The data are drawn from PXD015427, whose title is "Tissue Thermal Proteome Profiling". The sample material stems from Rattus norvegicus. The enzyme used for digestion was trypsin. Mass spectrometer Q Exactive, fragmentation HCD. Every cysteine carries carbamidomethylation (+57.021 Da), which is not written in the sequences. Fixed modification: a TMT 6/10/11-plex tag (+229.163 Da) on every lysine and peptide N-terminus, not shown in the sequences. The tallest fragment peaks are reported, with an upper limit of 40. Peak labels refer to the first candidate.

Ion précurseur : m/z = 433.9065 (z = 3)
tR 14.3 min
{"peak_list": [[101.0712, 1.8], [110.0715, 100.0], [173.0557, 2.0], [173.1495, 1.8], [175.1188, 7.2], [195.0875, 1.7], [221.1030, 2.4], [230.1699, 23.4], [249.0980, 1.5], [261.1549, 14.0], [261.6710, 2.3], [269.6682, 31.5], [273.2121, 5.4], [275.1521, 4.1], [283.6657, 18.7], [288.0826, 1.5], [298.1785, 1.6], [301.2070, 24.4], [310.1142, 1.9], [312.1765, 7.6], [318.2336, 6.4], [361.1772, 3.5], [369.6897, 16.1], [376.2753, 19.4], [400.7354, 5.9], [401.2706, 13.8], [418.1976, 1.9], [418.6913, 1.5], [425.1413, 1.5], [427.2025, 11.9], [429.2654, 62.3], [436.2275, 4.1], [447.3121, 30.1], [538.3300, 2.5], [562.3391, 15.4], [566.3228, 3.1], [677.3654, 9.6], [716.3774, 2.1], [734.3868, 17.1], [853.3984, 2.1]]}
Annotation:
376.2753	y1 +K
447.3121	y2 +A
562.3391	y3 +N[Deamidated]
677.3654	y4 +D
734.3868	y5 +G
436.2275	y6++ +H
301.2070	b1 +A
429.2654	b2 +Q
566.3228	b3 +H
283.6657	b3++
312.1765	b4++ +G
369.6897	b5++ +D
853.3984	b6 +N[Deamidated]
427.2025	b6++
716.3774	y5-H2O
275.1521	b3-NH3++
361.1772	b5-NH3++
418.1976	b6-H2O++
418.6913	b6-NH3++
273.2121	a1
401.2706	a2
538.3300	a3
173.0557	GD internal
195.0875	HG internal
288.0826	GDN[Deamidated] internal
310.1142	HGD internal
425.1413	HGDN[Deamidated] internal
101.0712	imm. Q
110.0715	imm. H
230.1699	whole tag
Ranking:
  AQHGDN[Deamidated]AK (confidence 99%)
Formula: C49[13C]8H92N14[15N]2O18; Monoisotopic mass: 1298.6985 Da; Share of listed intensity explained: 85%; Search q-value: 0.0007; Protein: Xanthine dehydrogenase/oxidase (Xdh, P22985); Organism: Rattus norvegicus; Precursor neutral mass: 1298.698 Da